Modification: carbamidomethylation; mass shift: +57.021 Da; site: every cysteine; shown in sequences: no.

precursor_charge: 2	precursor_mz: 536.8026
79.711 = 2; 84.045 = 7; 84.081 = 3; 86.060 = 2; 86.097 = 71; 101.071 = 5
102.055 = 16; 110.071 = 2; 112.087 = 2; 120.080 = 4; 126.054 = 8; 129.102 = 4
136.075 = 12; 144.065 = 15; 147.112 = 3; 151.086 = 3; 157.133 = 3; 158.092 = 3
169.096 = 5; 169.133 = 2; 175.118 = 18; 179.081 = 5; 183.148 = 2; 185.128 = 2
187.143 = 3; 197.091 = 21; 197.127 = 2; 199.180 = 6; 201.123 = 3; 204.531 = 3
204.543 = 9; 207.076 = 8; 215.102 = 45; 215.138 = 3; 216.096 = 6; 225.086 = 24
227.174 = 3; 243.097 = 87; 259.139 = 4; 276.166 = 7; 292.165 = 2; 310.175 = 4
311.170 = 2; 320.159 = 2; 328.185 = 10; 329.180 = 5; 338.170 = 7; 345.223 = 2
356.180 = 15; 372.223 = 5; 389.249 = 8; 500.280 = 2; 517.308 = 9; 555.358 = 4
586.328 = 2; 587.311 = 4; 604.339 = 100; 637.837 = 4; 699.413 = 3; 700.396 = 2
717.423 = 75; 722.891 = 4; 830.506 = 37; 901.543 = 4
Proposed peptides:
1) (+42.01)-EALISQLTR (0.85)
2) something else (0.15)
Monoisotopic mass: 1071.5924 Da
Mass error: -1.7 ppm
Explained intensity: 84%
Bonds covered: 8 of 8
Measured neutral mass: 1071.591 Da
Residues the ladder does not order: none
Annotated peaks:
* 604.339 = y5
* 243.097 = b2
* 717.423 = y6
* 86.097 = immonium L/I
* 215.102 = a2
* 830.506 = y7
* 225.086 = b2-H2O
* 175.118 = y1
* 102.055 = immonium E
* 356.180 = b3
* 144.065 = a1
* 328.185 = a3
* 517.308 = y4
* 389.249 = y3
* 84.045 = immonium E-H2O
* 338.170 = b3-H2O
* 276.166 = y2
* 199.180 = internal-LI-CO
* 216.096 = internal-SQ
* 329.180 = internal-ISQ
* 372.223 = y3-NH3
* 101.071 = immonium Q
* 259.139 = y2-NH3
* 901.543 = y8
* 587.311 = y5-NH3
* 227.174 = internal-LI
* 215.138 = internal-LT
* 699.413 = y6-H2O
* 187.143 = internal-LT-CO
* 201.123 = internal-IS
* 158.092 = y1-NH3
* 157.133 = internal-AL-CO
* 311.170 = internal-ISQ-H2O
* 197.127 = internal-LT-H2O
* 185.128 = internal-AL
* 586.328 = y5-H2O
* 700.396 = y6-NH3
* 500.280 = y4-NH3
* 112.087 = immonium R-NH3

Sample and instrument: Sample origin: Mus musculus. Conditions of this sample: genotype: wild type; treatment: anti-MCCA antibody pull-down. Protease: trypsin. The instrument in this experiment was Q Exactive; ions were fragmented by HCD.